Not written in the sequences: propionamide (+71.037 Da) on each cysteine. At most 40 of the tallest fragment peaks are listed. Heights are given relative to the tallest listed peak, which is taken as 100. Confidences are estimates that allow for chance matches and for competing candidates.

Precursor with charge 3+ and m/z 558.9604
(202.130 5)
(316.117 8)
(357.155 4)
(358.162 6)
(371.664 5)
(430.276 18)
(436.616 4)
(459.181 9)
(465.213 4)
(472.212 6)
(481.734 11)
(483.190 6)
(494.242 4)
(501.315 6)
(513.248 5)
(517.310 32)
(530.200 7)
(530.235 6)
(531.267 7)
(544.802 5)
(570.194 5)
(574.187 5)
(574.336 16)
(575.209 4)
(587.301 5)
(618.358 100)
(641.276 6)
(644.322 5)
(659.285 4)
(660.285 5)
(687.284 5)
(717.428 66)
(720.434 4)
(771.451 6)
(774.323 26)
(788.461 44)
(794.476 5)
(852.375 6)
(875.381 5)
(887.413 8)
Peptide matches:
1) TVEEAEN(deam)IAVTSGVVR: good
Chemical formula: C70H119N19O28; Error: +7.3 ppm; From protein: Gamma-synuclein (SNCG, O76070); Protein positions: 81-96; Taxon: Homo sapiens; Neutral mass: 1673.859 Da; Order not fixed by the main ion series: T1-E6, G13-R16
Interpreted peaks:
AEN(deam) internal	316.117
VEE internal	358.162
y4+	430.276
y5+	517.310
y6+	618.358
b6-H2O+	641.276
b6+	659.285
y7+	717.428
y8-NH3+	771.451
b7+	774.323
y8+	788.461
b8+	887.413

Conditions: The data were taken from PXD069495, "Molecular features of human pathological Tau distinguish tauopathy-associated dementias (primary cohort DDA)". The sample under study is from Homo sapiens. Recorded for this sample: material: cerebral cortex; clinical group: Alzheimer disease; extract: sarkosyl-insoluble fraction. Proteolysis: trypsin. The peptides were measured on timsTOF Pro.